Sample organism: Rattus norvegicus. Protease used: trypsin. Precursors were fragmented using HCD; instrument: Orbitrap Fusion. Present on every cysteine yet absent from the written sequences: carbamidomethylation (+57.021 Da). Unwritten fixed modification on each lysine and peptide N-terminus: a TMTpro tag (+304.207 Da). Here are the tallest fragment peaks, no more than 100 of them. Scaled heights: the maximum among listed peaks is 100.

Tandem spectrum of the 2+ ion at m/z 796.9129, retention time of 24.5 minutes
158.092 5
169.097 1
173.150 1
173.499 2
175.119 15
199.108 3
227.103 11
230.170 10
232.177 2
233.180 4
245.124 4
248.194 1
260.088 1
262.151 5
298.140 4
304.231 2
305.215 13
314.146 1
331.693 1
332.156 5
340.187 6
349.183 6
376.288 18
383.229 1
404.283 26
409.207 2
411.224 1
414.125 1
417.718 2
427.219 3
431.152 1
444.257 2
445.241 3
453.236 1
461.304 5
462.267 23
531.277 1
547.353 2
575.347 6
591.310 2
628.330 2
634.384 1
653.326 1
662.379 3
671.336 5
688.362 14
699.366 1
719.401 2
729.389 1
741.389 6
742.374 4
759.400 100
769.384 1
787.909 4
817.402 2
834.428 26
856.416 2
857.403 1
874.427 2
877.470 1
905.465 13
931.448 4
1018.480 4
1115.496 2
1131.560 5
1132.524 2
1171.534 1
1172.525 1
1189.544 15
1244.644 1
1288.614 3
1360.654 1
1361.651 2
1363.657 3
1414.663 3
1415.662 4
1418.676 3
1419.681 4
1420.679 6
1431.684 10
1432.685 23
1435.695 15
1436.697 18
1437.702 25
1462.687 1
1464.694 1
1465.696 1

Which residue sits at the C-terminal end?
Residue: arginine (R).

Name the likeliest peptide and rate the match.
VGNSGDAPELSSR
Posterior probability: 99%
Next best: n/a

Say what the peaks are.
y7 759.400, b1 404.283, b6 834.428, y4 462.267, a1 376.288, y1 175.119, y12 1189.544, y6 688.362, cleaved tag 305.215, b7 905.465, PE internal 227.103, y7-H2O 741.389, PEL internal 340.187, b3 575.347, y3 349.183, y6-NH3 671.336, y2 262.151, b2 461.304, b9 1131.560, y1-NH3 158.092, y3-NH3 332.156, parent-H2O^2+ 787.909, y7-NH3 742.374, y2-NH3 245.124, y10 1018.480, APE internal 298.140, y9 931.448, PE-CO internal 199.108, PELS internal 427.219, b4 662.379, y4-NH3 445.241, y8 874.427, b6-NH3 817.402, y11 1132.524, y4-H2O 444.257, y8-H2O 856.416, b5 719.401, y5 591.310, y11-NH3 1115.496, a3 547.353, APEL internal 411.224, y8-NH3 857.403, AP internal 169.097, a7 877.470, SGD internal 260.088, a4 634.384, b10 1244.644, y12-NH3 1172.525, y12-H2O 1171.534

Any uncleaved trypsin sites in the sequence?
Zero.